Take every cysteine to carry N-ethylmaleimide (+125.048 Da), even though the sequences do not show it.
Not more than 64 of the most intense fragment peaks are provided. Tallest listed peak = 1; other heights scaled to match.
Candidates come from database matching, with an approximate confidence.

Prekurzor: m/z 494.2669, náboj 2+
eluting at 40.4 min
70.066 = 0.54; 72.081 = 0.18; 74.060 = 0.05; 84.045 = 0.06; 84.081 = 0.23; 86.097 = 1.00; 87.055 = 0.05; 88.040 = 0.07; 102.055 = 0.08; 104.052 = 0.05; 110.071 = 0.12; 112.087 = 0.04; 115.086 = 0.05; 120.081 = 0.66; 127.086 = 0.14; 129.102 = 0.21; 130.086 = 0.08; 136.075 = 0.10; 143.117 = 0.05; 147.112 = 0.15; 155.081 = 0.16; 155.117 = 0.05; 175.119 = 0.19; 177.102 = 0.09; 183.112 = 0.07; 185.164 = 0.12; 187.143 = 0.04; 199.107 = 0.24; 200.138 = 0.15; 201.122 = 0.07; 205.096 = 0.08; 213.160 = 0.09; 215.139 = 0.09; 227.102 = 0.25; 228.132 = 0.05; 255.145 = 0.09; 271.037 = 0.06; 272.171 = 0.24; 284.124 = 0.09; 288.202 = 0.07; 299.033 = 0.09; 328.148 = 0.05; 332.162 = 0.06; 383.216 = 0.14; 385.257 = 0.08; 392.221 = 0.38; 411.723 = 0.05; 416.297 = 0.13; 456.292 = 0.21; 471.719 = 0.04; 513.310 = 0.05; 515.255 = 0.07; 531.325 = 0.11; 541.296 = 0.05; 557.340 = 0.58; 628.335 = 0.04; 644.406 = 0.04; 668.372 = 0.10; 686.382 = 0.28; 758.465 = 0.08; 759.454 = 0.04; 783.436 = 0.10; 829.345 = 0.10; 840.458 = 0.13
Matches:
#1 FGPETAIPR 99%
Mods: none | Monoisotopic mass: 986.5185 Da | Intensity explained: 66% | Bond coverage: 8 of 8 | Organism: Rattus norvegicus | Observed mass: 986.519 Da | Order not shown by the fragments: none
Marked peaks: 175.119 (y1), 272.171 (y2), 385.257 (y3), 456.292 (y4), 557.340 (y5), 686.382 (y6), 783.436 (y7), 392.221 (y7++), 840.458 (y8), 205.096 (b2), 255.145 (y2-NH3), 668.372 (y6-H2O), 383.216 (y7-H2O++), 411.723 (y8-H2O++), 177.102 (a2), 127.086 (int(GP-CO)), 155.081 (int(GP)), 199.107 (int(PE-CO)), 227.102 (int(PE)), 284.124 (int(GPE)), 328.148 (int(PET)), 70.066 (P immonium), 74.060 (T immonium), 84.045 (E-H2O immonium), 86.097 (L/I immonium), 102.055 (E immonium), 112.087 (R-NH3 immonium), 120.081 (F immonium)

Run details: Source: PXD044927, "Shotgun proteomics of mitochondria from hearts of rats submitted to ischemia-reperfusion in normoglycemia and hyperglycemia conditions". Organism(s): Rattus norvegicus. Study of how hyperglycemia affects heart sensitivity to ischemia-reperfusion. Isolated rat hearts were perfused ex vivo with normoglycemic or hyperglycemic Krebs-Henseleit buffer and submitted to ischemia-reperfusion, and cardiac mitochondria were analysed by label-free shotgun proteomics. Recorded for this sample: material: cardiac mitochondria; treatment: ex vivo ischemia-reperfusion; medium: hyperglycemic Krebs-Henseleit buffer. The protease used was trypsin. Instrument: Q Exactive HF.